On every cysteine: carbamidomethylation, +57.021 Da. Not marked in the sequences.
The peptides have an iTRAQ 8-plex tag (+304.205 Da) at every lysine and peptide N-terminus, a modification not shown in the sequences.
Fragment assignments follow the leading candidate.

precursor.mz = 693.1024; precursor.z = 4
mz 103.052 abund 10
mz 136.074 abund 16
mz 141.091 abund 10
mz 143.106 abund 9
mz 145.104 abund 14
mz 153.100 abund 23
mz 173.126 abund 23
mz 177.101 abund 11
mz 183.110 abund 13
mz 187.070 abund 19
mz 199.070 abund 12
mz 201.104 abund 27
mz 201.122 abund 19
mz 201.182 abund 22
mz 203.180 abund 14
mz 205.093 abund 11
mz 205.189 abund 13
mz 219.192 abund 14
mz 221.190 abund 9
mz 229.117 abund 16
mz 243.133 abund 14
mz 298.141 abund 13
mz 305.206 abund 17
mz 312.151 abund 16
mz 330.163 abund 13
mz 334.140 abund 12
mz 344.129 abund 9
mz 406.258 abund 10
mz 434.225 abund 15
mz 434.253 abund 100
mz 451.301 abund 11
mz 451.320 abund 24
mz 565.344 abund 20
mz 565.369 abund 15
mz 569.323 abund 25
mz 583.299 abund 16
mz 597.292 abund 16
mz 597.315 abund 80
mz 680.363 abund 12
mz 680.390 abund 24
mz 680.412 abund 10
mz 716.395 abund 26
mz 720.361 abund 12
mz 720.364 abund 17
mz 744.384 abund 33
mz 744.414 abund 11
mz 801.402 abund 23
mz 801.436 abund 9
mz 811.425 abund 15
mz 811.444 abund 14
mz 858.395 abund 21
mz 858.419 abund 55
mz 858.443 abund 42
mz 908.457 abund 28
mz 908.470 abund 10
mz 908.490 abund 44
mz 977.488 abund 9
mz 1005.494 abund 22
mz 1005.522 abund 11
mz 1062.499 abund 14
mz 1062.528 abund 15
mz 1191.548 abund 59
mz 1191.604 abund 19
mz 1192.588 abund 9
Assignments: 434.25 -> b1, 597.32 -> b2, 1191.55 -> b8, 858.42 -> b5, 908.49 -> y5, 744.38 -> b3, 716.40 -> a3, 569.32 -> a2, 451.32 -> y1, 680.39 -> y3, 173.13 -> int. SI-CO, 801.40 -> b4, 1005.49 -> b6, 187.07 -> int. GE, 201.12 -> int. SI, 312.15 -> int. ESI-H2O, 229.12 -> int. EV, 136.07 -> immonium Y, 565.37 -> y2, 811.43 -> y4, 1062.53 -> b7, 243.13 -> int. IE, 330.16 -> int. ESI, 334.14 -> int. FGE, 406.26 -> a1, 344.13 -> int. PMD
Rank 1: EYFGGFGEVESIELPMDNK - near certain
Formula: C111[13C]14H189N27[15N]2O39S
Bond coverage: 13 of 18
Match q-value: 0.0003
Organism: Felis catus
Neutral mass: 2768.380 Da
Order not fixed by the main ion series: V9-L14

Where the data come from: In terms of species, the sample is from Felis catus. The protease here was trypsin. Mass spectrometer: TripleTOF 5600.